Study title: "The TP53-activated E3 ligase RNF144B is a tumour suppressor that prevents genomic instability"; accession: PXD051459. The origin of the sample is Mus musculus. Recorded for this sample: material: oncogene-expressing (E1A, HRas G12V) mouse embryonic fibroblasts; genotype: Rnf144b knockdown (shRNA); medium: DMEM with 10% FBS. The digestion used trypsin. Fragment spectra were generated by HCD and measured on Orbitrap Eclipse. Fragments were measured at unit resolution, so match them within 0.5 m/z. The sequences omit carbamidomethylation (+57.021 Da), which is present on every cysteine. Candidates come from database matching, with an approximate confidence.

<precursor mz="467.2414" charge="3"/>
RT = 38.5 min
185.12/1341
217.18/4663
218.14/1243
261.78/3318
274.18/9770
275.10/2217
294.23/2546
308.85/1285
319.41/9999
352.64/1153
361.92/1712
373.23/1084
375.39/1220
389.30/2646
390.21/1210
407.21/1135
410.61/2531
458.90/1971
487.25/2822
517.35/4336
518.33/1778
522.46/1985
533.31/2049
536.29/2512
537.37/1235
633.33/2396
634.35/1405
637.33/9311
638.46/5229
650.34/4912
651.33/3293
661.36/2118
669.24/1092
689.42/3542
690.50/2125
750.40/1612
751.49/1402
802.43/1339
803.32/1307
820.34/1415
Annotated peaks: 274.18 [y2 +VR]; 536.29 [y4 +FD]; 650.34 [y5 +N]; 294.23 [b2 +RH]; 407.21 [b3 +L]; 261.78 [b4++ +D]; 637.33 [b5 +D]; 319.41 [b5++]; 750.40 [b6 +I]; 633.33 [y5-NH3]; 373.23 [y6-H2O++]; 389.30 [y3 or b3-H2O]
Ranked matches:
  RHLDDINFDVR | 99%
Mods: none; Formula: C60H94N20O19; Error: +1.4 ppm; Explained intensity: 46%; Cleavages seen: 7 of 10; Protein match: Small subunit processome component 20 homolog (Utp20, Q5XG71); Residues the ladder does not order: R1-H2, F8-D9, V10-R11